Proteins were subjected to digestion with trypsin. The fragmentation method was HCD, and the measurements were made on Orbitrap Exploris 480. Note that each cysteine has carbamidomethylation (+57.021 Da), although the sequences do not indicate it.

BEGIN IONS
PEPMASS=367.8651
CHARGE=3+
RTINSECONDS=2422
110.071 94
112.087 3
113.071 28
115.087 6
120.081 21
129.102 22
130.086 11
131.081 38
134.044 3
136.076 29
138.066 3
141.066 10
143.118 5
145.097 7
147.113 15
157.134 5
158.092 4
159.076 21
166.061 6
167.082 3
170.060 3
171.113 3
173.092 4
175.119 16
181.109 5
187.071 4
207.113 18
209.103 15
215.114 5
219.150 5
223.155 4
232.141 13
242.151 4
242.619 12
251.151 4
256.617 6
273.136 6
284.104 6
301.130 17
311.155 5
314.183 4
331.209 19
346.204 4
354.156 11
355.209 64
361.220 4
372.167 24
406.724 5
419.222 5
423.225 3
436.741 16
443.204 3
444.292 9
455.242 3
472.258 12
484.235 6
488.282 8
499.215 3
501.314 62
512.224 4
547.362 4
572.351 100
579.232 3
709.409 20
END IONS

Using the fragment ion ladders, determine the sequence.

Given a precursor m/z of 367.8651 and a charge of 3+, the neutral mass equals 1100.573 Da.

Take water plus a proton (19.018) as the start and read the y series from the C-terminus:
y1 175.119: +156.101 = R
y2 232.141: +57.022 = G
y3 331.209: +99.068 = V
y4 444.292: +113.083 = L/I
y5 501.314: +57.022 = G
y6 572.351: +71.037 = A
y7 709.409: +137.058 = H
Delta (MH+ - last y): 392.17 = an open gap

Together the steps give [392.17 Da]HAGLVGR, with each open stretch written as its mass. Any L could be I.

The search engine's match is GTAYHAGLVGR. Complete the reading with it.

392.17 = GTAY (calculated 392.170)
The whole peptide comes to 1100.573 Da, against 1100.573 measured.

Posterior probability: 0.99
Fragment annotation: 572.35 (y6), 110.07 (Imm-H), 355.21 (y7^2), 501.31 (y5), 131.08 (a2), 136.08 (Imm-Y), 372.17 (int AYH), 159.08 (b2), 709.41 (y7), 331.21 (y3), 301.13 (int YH), 175.12 (y1), 436.74 (y8^2), 209.10 (int HA), 232.14 (y2), 472.26 (y9^2), 141.07 (b2-H2O), 444.29 (y4), 145.10 (int TA-CO), 256.62 (b5-H2O^2), 273.14 (int YH-CO), 215.11 (y2-NH3), 143.12 (int GL-CO), 181.11 (int HA-CO), 314.18 (y3-NH3), 173.09 (int TA), 242.15 (int AGL), 158.09 (y1-NH3), 512.22 (b5-H2O), 171.11 (int GL), 443.20 (int AYHA), 112.09 (Imm-R-NH3)